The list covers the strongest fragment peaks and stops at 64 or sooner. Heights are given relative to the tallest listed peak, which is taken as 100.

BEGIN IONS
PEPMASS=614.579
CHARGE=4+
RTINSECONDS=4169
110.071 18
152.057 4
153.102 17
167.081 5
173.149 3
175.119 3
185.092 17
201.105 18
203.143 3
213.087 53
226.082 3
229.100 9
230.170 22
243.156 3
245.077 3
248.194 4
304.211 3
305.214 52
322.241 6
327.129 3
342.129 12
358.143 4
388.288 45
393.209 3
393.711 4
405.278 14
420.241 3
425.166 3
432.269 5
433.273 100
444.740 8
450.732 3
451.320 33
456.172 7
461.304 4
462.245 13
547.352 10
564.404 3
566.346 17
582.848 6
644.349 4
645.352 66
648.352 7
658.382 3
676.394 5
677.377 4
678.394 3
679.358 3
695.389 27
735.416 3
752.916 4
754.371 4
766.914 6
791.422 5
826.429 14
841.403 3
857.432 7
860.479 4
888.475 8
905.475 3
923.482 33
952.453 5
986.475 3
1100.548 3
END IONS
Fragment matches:
451.320  y1
566.346  y2
695.389  y3
826.429  y4
923.482  y5
462.245  y5^2+
678.394  y6^2+
735.416  y7^2+
433.273  b1
645.352  b3
857.432  b5
986.475  b6
766.914  b8^2+
677.377  y3-H2O
905.475  y5-H2O
791.422  y8-NH3^2+
405.278  a1
185.092  int(PD-CO)
201.105  int(PM-CO)
213.087  int(PD)
229.100  int(PM)
245.077  int(DE)
342.129  int(PDE)
358.143  int(PME)
425.166  int(PDPD)
456.172  int(PDEN)
547.352  int(NK[+304.2071])
658.382  int(ENK[+304.2071]-H2O)
676.394  int(ENK[+304.2071])
888.475  int(PDENK[+304.2071])
305.214  cleaved tag
Putative peptide: [+304.2071]-QPDPDENK[+304.2071]PMEDK[+304.2071] - 0.99
Modifications: a TMTpro tag on the N-terminus, a TMTpro tag on K8 and a TMTpro tag on K13 | Elemental formula: C87[13C]21H174N20[15N]6O35S | Calculated monoisotopic mass: 2454.2882 Da | Matched intensity: 72% | Cleavages seen: 10 of 12 | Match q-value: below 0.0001 | Protein match: Calpastatin (CAST, P20810) | Observed mass: 2454.287 Da | Order taken from the database: P2-D3, P4-D5

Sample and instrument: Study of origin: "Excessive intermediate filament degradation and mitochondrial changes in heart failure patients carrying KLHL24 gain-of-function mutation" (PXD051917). The origin of the sample is Homo sapiens. The sample was digested using trypsin. Fragmentation was carried out by HCD, with Orbitrap Exploris 480 as the instrument.